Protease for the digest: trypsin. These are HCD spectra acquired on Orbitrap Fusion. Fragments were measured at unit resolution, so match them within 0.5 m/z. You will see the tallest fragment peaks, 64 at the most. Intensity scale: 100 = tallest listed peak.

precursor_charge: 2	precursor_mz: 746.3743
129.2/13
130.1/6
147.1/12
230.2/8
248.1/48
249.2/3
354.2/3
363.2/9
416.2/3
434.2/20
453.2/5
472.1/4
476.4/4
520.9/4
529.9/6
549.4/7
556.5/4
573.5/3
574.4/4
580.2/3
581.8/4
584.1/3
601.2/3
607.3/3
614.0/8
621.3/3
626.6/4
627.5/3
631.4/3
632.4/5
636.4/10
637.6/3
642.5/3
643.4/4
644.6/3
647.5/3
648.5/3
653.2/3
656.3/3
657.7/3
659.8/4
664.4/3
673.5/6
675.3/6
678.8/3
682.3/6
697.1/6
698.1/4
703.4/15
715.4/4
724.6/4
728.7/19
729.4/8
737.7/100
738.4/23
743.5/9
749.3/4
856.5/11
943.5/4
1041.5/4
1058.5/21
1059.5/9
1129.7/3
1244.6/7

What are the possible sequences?
QNRGTSVLSDADTK, probability 99%

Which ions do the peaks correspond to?
y1-H2O at 129.2, y1 at 147.1, y2-H2O at 230.2, y2 at 248.1, y3 at 363.2, y4-H2O at 416.2, y4 at 434.2, y5 at 549.4, b12-H2O^2+ at 614.0, y6 at 636.4, y13^2+ at 682.3, a7 at 715.4, parent-H2O^2+ at 737.7, parent-NH3^2+ at 738.4, b7 at 743.5, y7 at 749.3, b8 at 856.5, b9 at 943.5, b10-NH3 at 1041.5, b10 at 1058.5, b10 iso1 at 1059.5, b11 at 1129.7, b12 at 1244.6

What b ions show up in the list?
b7, b8, b9, b10, b11 and b12.

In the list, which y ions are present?
y1, y2, y3, y4, y5, y6, y7 and y13.